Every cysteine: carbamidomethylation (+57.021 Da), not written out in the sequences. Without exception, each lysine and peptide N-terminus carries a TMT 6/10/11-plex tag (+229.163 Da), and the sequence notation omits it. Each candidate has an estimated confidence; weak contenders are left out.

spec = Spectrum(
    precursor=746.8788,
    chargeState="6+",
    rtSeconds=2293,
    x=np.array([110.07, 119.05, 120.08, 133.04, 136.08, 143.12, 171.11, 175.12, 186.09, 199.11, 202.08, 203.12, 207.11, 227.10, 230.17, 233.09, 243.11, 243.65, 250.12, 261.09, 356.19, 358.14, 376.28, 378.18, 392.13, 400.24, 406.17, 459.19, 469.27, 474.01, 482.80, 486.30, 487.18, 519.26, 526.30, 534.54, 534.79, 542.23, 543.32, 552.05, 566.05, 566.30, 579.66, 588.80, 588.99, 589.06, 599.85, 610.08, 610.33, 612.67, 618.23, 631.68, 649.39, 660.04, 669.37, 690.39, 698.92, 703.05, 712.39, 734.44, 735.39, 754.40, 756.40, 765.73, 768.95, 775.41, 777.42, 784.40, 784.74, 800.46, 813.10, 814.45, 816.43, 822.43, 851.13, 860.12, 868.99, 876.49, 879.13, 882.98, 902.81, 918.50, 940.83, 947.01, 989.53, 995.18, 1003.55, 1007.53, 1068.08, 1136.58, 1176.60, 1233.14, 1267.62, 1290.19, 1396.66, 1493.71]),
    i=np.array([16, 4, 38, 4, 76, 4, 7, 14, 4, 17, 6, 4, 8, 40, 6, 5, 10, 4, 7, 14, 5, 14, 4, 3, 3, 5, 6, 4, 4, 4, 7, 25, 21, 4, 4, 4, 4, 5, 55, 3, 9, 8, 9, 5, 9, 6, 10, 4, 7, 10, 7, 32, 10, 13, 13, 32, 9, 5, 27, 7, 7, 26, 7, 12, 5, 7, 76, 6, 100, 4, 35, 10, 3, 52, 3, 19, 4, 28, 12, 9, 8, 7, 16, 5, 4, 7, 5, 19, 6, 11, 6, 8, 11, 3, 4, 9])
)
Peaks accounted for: immonium H (110.07), immonium F (120.08), immonium C(cam) (133.04), immonium Y (136.08), int. VA-CO (143.12), int. VA (171.11), y1 (175.12), int. AN (186.09), int. PT (199.11), int. PE (227.10), whole tag (230.17), int. EM-CO (233.09), int. GAN (243.11), y4++ (243.65), int. EM (261.09), int. IGAN (356.19), int. PEM (358.14), int. MEM (392.13), b6+++ (400.24), int. GANY (406.17), y4-NH3 (469.27), b4++ (482.80), y4 (486.30), int. PEME (487.18), y5-NH3 (526.30), y5 (543.32), b11+++ (588.99), b6++ (599.85), b12+++ (612.67), int. PEMEM (618.23), b13+++ (631.68), b7++ (649.39), b14+++ (669.37), y6 (690.39), b8++ (698.92), b15+++ (712.39), b9++ (734.44), b16+++ (765.73), y7 (777.42), b17+++ (784.74), b10++ (814.45), b18+++ (822.43), b19+++ (860.12), y8 (876.49), b20+++ (879.13), b11++ (882.98), b21+++ (902.81), b12++ (918.50), b22+++ (940.83), b13++ (947.01), y9-H2O (989.53), b23+++ (995.18), b14++ (1003.55), y9 (1007.53), b15++ (1068.08), y10 (1136.58), b17++ (1176.60), b18++ (1233.14), y11 (1267.62), y12 (1396.66), y13 (1493.71)
First choice: FTEKPHVVACHAGLECGIIGANYPEMEMVSFGPTIR
Confidence: 99%
Could also be: none
Chemical formula: C193[13C]8H313N49[15N]2O56S4 | Error: -0.3 ppm | Observed mass: 4475.229 Da | Residues whose order the peaks leave open: F1-K4, P5-H6, P33-I35

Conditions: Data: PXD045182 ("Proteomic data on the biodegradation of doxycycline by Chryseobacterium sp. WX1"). Sample species: Chryseobacterium sp. P567. Experimental condition: strain: WX1; material: cells; time: 24 h; medium: doxycycline degradation medium. The protease used was trypsin. The spectra come from Orbitrap Exploris 480, and fragmentation was by HCD.